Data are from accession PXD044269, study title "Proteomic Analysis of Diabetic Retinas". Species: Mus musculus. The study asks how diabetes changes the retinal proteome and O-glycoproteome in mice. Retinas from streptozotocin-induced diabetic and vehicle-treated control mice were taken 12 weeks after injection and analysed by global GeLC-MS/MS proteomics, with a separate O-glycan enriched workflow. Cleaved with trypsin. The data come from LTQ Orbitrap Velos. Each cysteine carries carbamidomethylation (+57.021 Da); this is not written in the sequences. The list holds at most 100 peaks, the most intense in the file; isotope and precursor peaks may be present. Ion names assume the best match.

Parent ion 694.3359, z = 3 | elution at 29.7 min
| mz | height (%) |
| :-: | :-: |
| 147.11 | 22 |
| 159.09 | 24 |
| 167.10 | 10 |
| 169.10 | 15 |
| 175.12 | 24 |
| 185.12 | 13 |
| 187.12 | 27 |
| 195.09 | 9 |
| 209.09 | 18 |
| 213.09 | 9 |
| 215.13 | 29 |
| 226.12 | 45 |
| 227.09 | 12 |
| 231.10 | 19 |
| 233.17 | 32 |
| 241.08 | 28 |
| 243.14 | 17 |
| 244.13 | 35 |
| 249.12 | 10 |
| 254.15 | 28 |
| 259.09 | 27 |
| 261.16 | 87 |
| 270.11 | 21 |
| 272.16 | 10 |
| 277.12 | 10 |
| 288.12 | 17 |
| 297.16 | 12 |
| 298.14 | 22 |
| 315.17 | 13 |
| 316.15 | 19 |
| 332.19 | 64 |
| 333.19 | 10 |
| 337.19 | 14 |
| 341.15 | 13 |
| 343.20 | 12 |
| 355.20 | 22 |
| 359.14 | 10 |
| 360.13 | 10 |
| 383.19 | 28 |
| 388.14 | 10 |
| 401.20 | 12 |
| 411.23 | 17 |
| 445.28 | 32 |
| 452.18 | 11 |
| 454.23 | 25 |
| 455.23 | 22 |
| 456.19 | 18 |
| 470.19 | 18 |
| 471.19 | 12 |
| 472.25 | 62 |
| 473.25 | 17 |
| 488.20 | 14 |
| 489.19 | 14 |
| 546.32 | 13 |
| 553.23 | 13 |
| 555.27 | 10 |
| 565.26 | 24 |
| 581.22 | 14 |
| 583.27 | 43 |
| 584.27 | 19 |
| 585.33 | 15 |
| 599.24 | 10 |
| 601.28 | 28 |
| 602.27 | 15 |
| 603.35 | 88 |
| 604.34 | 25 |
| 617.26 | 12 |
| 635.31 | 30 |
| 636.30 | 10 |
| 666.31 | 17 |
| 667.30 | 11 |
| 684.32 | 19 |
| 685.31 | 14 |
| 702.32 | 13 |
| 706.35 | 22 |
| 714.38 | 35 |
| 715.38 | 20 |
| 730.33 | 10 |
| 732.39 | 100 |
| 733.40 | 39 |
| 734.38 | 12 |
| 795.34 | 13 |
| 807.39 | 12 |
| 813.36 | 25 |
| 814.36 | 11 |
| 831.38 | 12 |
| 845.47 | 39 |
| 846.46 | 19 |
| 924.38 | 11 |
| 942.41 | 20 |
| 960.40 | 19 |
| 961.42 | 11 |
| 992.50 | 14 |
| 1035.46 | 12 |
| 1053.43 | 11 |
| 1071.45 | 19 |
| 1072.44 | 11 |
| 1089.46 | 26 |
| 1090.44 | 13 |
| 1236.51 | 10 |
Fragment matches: y1 = 147.11, int. EE-H2O = 241.08, y2-NH3 = 244.13, int. EF-CO = 249.12, int. GTL-H2O = 254.15, int. EE = 259.09, y2 = 261.16, int. EGT-H2O = 270.11, int. GTL = 272.16, int. EF = 277.12, int. EGT = 288.12, y3-NH3 = 315.17, y3 = 332.19, y3 isotope = 333.19, int. GTLA = 343.20, int. IEGT = 401.20, y4 = 445.28, b4-H2O = 470.19, b4 = 488.20, y5 = 546.32, b5-H2O = 583.27, b5-H2O isotope = 584.27, y6-H2O = 585.33, b5 = 601.28, y6 = 603.35, y6 isotope = 604.34, b11-H2O^2+ = 666.31, b6-H2O = 684.32, b6 = 702.32, y7-H2O = 714.38, y7-H2O isotope = 715.38, y7 = 732.39, y7 isotope = 733.40, b7-H2O = 813.36, b7-H2O isotope = 814.36, b7 = 831.38, y8 = 845.47, b8-H2O = 942.41, b8 = 960.40, b9-H2O = 1071.45, b9-NH3 = 1072.44, b9 = 1089.46, b10 = 1236.51
Plausible peptides:
#1 EDDKLTEEEFIEGTLANK: very strong, 99%
PTMs: none | Chemical formula: C89H141N21O36 | Intensity explained: 54% | Backbone bonds with an ion: 14 of 17 | Precursor neutral mass: 2079.986 Da